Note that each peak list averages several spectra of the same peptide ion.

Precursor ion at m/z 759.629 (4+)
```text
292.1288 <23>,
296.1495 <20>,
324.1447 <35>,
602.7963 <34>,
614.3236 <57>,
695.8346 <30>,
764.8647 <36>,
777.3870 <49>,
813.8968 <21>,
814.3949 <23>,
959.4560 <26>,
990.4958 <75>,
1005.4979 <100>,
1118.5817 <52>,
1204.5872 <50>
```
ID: RLQTDYLDLYQVHWPQRPTNC[Carbamidomethyl]FGK
Est. probability: 0.90
Calculated mass: 3034.4872 Da
Protein: Protein tas (tas, P0A9T4)
Residues: 120-143
Species: Escherichia coli
Ions assigned: 1204.5872 [y10], 602.7963 [y10(2+)], 695.8346 [y11(2+) +W], 813.8968 [y13(2+) +VH], 959.4560 [y15(2+) +YQ], 614.3236 [b5], 777.3870 [b6 +Y], 1005.4979 [b8 +LD], 1118.5817 [b9 +L], 292.1288 [internal-YQ], 296.1495 [internal-HW-CO], 324.1447 [internal-HW], 814.3949 [y13(2+) M+1]

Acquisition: The material is from Escherichia coli. MS2 fragmentation method: HCD.